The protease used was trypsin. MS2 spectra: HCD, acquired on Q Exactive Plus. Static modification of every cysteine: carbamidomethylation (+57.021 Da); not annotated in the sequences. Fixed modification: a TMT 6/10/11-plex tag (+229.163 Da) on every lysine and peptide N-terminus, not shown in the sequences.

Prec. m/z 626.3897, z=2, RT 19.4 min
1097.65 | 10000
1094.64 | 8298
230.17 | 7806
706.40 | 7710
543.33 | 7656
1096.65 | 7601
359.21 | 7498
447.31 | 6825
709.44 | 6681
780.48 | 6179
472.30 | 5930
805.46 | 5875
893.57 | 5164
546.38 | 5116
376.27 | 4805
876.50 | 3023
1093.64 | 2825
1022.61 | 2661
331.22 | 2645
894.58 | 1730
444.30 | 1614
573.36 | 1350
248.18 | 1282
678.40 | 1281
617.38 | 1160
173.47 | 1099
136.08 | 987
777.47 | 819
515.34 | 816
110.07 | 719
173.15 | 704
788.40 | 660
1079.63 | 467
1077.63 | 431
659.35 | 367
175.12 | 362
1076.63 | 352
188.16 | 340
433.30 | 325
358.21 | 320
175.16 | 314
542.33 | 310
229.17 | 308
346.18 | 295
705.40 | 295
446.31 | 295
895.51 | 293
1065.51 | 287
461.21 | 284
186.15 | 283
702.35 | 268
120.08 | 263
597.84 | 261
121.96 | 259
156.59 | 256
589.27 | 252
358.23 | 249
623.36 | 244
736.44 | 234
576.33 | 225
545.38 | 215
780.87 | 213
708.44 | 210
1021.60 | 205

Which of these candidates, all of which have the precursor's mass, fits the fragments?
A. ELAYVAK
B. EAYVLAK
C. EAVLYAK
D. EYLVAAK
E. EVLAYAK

A, namely ELAYVAK.

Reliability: confident
Identified fragments:
ion	m/z
imm. Y	136.08
whole tag	230.17
a1	331.22
b1	359.21
y1	376.27
a2	444.30
y2	447.31
b2	472.30
a3	515.34
b3	543.33
y3	546.38
p-H2O++	617.38
a4	678.40
b4	706.40
y4	709.44
a5	777.47
y5	780.48
b5	805.46
b6	876.50
y6	893.57